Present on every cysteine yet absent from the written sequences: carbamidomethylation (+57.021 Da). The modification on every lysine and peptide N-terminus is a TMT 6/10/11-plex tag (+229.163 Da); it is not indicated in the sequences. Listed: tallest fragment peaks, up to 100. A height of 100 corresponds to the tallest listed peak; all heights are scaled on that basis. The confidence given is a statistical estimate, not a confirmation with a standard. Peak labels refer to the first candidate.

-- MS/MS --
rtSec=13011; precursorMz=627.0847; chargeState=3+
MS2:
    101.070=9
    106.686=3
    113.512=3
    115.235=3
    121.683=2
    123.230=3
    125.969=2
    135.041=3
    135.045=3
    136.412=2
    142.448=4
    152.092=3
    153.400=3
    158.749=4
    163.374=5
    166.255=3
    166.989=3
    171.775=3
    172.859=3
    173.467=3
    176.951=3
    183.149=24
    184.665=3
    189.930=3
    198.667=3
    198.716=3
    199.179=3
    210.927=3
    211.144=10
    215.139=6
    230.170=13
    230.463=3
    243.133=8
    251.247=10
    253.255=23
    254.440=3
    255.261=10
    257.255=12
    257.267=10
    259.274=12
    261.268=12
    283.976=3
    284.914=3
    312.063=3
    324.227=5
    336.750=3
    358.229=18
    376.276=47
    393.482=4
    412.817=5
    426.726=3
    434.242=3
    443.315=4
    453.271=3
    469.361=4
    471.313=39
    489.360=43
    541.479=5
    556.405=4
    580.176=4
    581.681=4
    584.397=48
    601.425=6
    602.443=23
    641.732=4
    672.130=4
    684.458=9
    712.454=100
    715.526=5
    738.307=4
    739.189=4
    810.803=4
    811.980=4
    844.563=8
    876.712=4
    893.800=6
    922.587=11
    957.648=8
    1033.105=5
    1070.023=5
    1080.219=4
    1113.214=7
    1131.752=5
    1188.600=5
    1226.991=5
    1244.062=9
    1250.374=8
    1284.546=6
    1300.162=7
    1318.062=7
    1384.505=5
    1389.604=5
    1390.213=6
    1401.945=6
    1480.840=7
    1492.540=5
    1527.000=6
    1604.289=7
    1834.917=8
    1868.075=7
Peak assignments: 376.276 y1 | 489.360 y2 | 602.443 y3 | 715.526 y4 | 844.563 y5 | 957.648 y6 | 358.229 b1 | 471.313 b2 | 584.397 b3 | 712.454 b4 | 922.587 b6 | 443.315 a2 | 556.405 a3 | 684.458 a4 | 183.149 int(PI-CO) | 211.144 int(PI) | 215.139 int(LE-CO) | 243.133 int(LE) | 324.227 int(PIL) | 453.271 int(PILE) | 101.070 immonium Q | 230.170 tag ion
Top hit: QLLQPILEILIK
P(correct): 0.99
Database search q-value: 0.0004
From protein: Importin subunit alpha (MGAL_10B076265, A0A8B6CGX8)
Position in protein: 367-378
Protein's organism: Mytilus galloprovincialis

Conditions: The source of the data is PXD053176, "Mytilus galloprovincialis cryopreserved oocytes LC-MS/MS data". The origin of the sample is Mytilus galloprovincialis. Conditions of this sample: material: oocytes; multiplexed conditions: seawater control, DMSO 1.5 M, ethylene glycol 1.5 M, each cryoprotectant with flash freezing or monitored slow freezing; fraction: 8. The proteins underwent trypsin digestion. What were the spectra measured on? LTQ Orbitrap Elite.